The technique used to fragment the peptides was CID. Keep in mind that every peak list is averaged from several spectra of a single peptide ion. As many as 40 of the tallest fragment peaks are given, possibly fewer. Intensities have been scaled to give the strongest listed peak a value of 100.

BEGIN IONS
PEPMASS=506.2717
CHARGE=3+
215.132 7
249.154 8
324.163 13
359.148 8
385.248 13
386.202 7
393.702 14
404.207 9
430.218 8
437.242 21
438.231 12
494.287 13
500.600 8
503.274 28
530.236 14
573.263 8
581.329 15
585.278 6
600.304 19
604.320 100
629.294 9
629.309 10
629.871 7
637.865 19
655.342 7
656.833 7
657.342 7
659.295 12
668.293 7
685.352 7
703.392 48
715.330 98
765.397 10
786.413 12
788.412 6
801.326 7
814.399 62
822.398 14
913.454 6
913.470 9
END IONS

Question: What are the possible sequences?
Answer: SVHIYDVVTGEAVK 99%

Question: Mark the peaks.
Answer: 324.163: b3; 359.148: internal TGEA; 437.242: b4; 503.274: y5; 600.304: b5; 604.320: y6; 656.833: y12-18(2+); 657.342: y12-18(2+) M+1; 703.392: y7; 715.330: b6; 786.413: a7; 814.399: b7; 913.470: b8

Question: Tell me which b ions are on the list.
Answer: b3, b4, b5, b6, b7 and b8.